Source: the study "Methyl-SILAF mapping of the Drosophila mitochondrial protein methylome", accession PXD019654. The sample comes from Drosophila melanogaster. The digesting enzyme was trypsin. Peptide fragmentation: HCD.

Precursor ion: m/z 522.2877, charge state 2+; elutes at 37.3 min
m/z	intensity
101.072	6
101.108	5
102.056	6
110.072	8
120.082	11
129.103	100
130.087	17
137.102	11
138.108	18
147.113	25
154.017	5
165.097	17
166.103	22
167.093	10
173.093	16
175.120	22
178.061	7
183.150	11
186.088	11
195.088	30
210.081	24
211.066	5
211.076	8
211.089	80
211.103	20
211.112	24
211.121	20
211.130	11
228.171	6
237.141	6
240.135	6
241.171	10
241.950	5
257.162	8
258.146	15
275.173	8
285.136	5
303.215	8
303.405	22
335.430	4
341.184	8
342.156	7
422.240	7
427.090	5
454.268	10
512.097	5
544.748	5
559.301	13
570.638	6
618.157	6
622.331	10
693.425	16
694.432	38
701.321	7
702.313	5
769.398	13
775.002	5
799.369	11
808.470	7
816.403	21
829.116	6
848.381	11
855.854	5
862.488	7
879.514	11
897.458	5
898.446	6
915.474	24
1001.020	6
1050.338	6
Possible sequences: {"KVQEHFQK": "confident, 99%"}
Mods: none
Mass error: +4.7 ppm
Observed mass: 1042.561 Da
Residues the ladder does not order: Q3-E4
Interpreted peaks:
m/z 101.072: immonium Q
m/z 101.108: a1
m/z 102.056: immonium E
m/z 110.072: immonium H
m/z 120.082: immonium F
m/z 129.103: y1-18
m/z 130.087: y1-17
m/z 147.113: y1
m/z 228.171: b2
m/z 257.162: y2-18
m/z 258.146: y2-17
m/z 275.173: y2
m/z 422.240: y3
m/z 559.301: y4
m/z 622.331: b5
m/z 769.398: b6
m/z 799.369: y6-17
m/z 816.403: y6
m/z 897.458: b7
m/z 898.446: y7-17
m/z 915.474: y7